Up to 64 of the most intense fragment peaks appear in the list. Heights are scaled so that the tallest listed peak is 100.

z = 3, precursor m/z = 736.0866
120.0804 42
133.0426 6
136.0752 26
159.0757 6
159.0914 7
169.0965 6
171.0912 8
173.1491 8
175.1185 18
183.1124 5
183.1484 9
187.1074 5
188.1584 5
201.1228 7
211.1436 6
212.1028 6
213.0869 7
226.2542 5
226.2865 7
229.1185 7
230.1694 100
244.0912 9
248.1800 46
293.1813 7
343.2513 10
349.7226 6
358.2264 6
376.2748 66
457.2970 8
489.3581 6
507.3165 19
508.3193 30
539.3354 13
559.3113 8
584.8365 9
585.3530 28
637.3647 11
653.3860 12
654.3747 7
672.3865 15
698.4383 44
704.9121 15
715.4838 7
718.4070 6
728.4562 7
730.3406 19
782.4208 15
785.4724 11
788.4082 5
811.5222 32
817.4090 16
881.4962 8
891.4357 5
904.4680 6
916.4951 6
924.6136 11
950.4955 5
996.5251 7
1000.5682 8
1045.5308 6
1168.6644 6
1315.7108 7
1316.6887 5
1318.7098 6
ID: (+229.16)-QVQLLISAQDVENYK(+229.16)
Assignment confidence: confident
Elemental formula: C93[13C]8H166N22[15N]2O30 | Theoretical neutral mass: 2205.2411 Da | Precursor error: -1.4 ppm | Matched intensity: 44% | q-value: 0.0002 | From protein: Inositol 1,4,5-trisphosphate-gated calcium channel ITPR3 (ITPR3, Q14573) | Location: 1094-1108 | Stretches of unproven order: S7-Q9
Marked peaks: 136.0752 immonium Y; 230.1694 tag ion; 358.2264 b1; 376.2748 y1; 457.2970 b2; 539.3354 y2; 585.3530 b3; 653.3860 y3; 698.4383 b4; 782.4208 y4; 811.5222 b5; 881.4962 y5; 916.4951 y14-NH3(2+); 924.6136 b6; 996.5251 y6

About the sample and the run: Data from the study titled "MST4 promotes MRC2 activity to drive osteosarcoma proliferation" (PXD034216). Origin (species): Homo sapiens. The sample: strain: SaOS-2; material: osteosarcoma cells; tmt mix: MST4 overexpression and empty vector control, three replicates each. Enzymatic digestion was performed using trypsin. Instrument used: Orbitrap Fusion. Fragmentation used: HCD.